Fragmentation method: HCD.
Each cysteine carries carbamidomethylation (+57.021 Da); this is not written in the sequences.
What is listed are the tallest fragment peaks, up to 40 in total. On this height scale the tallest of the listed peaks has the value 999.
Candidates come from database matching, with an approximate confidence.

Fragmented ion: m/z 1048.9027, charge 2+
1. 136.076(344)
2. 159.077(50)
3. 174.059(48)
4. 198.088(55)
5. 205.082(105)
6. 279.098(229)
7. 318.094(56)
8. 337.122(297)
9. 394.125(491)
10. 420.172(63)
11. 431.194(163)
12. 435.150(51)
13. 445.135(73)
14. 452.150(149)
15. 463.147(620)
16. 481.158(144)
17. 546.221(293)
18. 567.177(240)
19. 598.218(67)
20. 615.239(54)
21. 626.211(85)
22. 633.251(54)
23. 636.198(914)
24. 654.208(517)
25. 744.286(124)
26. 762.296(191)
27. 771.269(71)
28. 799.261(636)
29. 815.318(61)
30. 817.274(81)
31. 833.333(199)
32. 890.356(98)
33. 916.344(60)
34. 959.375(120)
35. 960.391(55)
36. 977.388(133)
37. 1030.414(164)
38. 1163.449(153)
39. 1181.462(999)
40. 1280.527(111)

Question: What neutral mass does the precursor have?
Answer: 2095.791 Da; that is (m/z − 1.00728) times 2.

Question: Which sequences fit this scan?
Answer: (ac)-MYDDSYVPGFEDSEAGSAD [99%]

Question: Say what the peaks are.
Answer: y2 205.082, y5 420.172, y12 1181.462, y13 1280.527, b1 174.059, b2 337.122, b3 452.150, b4 567.177, b5 654.208, b6 817.274, b7 916.344, y12-H2O 1163.449, b5-H2O 636.198, b6-H2O 799.261, a5 626.211, int. SA 159.077, int. YD 279.098, int. DDS 318.094, int. YDD 394.125, int. PGFE 431.194, int. YDDS 481.158, int. PGFED 546.221, int. PGFEDS 633.251, imm. Y 136.076

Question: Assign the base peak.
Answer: At m/z 1181.462 the ion is y12, which denotes the last 12 residues (PGFEDSEAGSAD), charge 1+.

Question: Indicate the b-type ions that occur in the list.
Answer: b1, b2, b3, b4, b5, b6 and b7.

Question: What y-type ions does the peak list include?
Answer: y2, y5, y12 and y13.

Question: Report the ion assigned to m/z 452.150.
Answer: The peak at m/z 452.150 is b3: the first 3 residues (MYD), charge 1+.